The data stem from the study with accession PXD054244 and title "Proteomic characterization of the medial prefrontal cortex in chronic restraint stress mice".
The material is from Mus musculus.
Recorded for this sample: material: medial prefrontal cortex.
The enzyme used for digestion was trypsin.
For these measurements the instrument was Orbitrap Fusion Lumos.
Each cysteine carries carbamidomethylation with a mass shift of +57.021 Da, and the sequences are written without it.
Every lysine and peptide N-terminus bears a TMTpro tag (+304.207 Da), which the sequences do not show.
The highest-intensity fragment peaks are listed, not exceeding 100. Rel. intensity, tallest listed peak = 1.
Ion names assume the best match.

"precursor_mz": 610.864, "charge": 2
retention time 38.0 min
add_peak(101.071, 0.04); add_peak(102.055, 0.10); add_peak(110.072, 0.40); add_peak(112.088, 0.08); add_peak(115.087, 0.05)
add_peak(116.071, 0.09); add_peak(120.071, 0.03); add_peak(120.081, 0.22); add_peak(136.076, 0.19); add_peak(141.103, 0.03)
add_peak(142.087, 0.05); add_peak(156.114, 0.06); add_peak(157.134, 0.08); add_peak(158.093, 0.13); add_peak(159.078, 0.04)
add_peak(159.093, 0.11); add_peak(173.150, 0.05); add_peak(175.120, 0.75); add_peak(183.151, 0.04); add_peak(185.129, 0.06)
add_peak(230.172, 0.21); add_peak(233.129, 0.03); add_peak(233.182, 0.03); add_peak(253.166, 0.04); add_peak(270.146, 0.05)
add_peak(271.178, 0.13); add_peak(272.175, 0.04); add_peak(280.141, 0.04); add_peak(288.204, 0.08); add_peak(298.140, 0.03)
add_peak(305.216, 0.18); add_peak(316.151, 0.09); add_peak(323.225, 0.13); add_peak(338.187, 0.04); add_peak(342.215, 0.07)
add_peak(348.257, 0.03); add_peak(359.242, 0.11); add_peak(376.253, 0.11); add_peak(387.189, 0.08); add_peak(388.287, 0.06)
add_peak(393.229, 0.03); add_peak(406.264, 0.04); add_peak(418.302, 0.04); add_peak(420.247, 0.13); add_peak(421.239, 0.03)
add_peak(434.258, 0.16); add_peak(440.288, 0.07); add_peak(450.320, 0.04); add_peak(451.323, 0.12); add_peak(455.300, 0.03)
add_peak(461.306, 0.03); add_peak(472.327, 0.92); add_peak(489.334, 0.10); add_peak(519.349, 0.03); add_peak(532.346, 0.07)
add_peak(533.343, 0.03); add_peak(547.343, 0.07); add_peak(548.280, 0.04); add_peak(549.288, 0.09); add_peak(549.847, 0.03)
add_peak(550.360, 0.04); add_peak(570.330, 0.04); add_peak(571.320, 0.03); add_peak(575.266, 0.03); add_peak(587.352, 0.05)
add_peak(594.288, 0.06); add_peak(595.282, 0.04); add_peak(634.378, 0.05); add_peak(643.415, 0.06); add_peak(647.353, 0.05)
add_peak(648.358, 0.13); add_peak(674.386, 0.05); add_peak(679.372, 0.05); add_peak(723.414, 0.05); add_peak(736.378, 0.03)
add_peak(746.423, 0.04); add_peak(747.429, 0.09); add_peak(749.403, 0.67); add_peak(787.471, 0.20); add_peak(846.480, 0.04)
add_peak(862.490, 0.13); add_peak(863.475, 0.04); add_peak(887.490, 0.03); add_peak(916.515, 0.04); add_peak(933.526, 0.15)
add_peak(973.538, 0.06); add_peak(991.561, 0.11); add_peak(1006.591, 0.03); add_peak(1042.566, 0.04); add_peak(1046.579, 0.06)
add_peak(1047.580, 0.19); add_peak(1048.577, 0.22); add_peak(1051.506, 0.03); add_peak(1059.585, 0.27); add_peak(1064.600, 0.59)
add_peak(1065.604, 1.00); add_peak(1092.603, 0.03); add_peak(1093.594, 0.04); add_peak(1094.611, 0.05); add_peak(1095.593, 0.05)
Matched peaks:
m/z 102.055: Imm-E
m/z 112.088: Imm-R-NH3
m/z 158.093: y1-NH3
m/z 175.120: y1
m/z 271.178: y2-NH3
m/z 288.204: y2
m/z 298.140: internal LSD-H2O
m/z 305.216: whole tag
m/z 316.151: internal LSD
m/z 342.215: y3-NH3
m/z 359.242: y3
m/z 387.189: internal SDIA
m/z 406.264: a1
m/z 434.258: b1
m/z 455.300: y4-NH3
m/z 472.327: y4
m/z 519.349: a2
m/z 547.343: b2
m/z 570.330: y5-NH3
m/z 587.352: y5
m/z 634.378: b3
m/z 674.386: y6
m/z 749.403: b4
m/z 787.471: y7
m/z 862.490: b5
m/z 933.526: b6
Assignment: ELSDIALR
Estimated confidence: almost certain
Lower-ranked matches: none
Chemical formula: C47[13C]7H94N12[15N]2O17; Calculated monoisotopic mass: 1219.7097 Da; Matched intensity: 39%; Bonds covered: 7 of 7; Measured neutral mass: 1219.713 Da; Order taken from the database: none